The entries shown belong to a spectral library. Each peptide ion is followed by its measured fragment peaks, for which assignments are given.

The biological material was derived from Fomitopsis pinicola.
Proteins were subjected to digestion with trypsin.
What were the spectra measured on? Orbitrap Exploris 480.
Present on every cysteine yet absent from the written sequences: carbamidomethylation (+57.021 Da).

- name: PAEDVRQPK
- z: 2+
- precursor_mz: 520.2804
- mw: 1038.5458
No.              mz               intensity [%]    ion
===================================================================
1                129.1026         10               y1-H2O+
2                141.1023         30               a2+
3                149.0446         37
4                167.0551         37
5                169.0970         29               b2+
6                175.1190         9
7                187.1074         20
8                215.1027         6
9                221.0839         5
10               223.0628         7
11               226.5370         22
12               226.5683         12
13               239.0949         7
14               244.1665         8                y2+
15               281.0504         24
16               283.0508         8
17               298.1411         6                b3+
18               299.0612         100
19               301.0579         33
20               313.2048         13
21               344.9744         18
22               345.9769         22
23               346.9736         9
24               359.0282         11
25               360.0290         17
26               361.0243         7
27               379.8846         10
28               413.1646         8                b4+
29               415.0347         9
30               416.0372         20
31               417.0340         14
32               471.7526         11               y8++
33               511.7722         6
34               627.3920         20               y5+
35               742.4189         13               y6+
36               761.4338         6
37               796.3930         8                b7+
38               825.4351         6
39               871.4591         29               y7+
40               942.4983         35               y8+
END
Probability correct: 99%

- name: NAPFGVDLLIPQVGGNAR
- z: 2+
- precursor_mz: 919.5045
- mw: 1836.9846
No.              mz               intensity [%]    ion
===================================================================
1                120.0808         5                imm F
2                136.0752         8
3                157.1334         11
4                158.0917         4                a2+
5                185.1287         7
6                217.1336         9                internal-PF-CO
7                226.5425         28
8                226.5733         5
9                242.1498         12
10               245.1283         8                internal-PF
11               283.1407         6                b3+
12               302.1485         9                internal-PFG
13               357.2503         7
14               373.2253         8
15               401.2188         8                internal-PFGV
16               444.2821         3
17               474.2412         8                y5+
18               516.2440         17               internal-PFGVD
19               586.2958         3                b6+
20               601.3351         4
21               629.3268         6                internal-PFGVDL
22               724.3959         3
23               742.4182         10
24               798.4200         100              y8+
25               855.4984         4
26               911.5032         30               y9+
27               927.5015         4
28               1024.5857        21               y10+
29               1119.5585        4
30               1137.6700        14               y11+
31               1201.0972        7
32               1252.6957        27               y12+
33               1254.6934        6
34               1286.6809        4
35               1287.1351        4
36               1351.7611        5                y13+
37               1408.7930        10               y14+
38               1409.7770        10
39               1555.8540        5                y15+
40               1653.9083        4
END
Probability correct: 90%